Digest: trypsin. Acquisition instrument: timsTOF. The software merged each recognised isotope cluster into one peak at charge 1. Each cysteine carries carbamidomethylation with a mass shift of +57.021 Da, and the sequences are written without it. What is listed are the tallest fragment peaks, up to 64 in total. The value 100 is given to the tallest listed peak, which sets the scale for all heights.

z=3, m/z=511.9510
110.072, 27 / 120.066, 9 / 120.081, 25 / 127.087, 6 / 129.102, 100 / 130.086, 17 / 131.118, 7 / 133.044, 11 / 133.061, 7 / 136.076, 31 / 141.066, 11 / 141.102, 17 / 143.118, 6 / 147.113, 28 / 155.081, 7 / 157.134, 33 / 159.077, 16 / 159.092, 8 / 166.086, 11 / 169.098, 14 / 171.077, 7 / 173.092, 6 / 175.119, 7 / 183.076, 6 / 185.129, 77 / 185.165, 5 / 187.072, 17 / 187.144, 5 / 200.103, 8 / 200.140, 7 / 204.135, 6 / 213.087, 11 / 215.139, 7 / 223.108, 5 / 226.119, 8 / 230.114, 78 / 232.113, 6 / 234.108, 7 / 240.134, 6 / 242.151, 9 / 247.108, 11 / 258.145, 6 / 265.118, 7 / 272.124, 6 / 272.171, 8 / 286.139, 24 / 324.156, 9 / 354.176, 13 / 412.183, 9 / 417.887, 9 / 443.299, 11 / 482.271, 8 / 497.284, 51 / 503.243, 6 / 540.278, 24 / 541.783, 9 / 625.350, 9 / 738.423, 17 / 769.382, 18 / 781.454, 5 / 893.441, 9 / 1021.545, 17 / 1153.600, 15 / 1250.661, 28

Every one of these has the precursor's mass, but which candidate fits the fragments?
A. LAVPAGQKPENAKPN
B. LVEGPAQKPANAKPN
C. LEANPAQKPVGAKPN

The answer is A.

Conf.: confident, 99%
Assigned peaks: y1 at 133.06 | a2 at 157.13 | b2 at 185.13 | y2-NH3 at 213.09 | internal PAG at 226.12 | y2 at 230.11 | internal PAGQ at 354.18 | internal PENA at 412.18 | internal PAGQK at 482.27 | internal PENAK at 540.28 | y10²⁺ at 541.78 | y7 at 769.38 | y11 at 1153.60 | y12 at 1250.66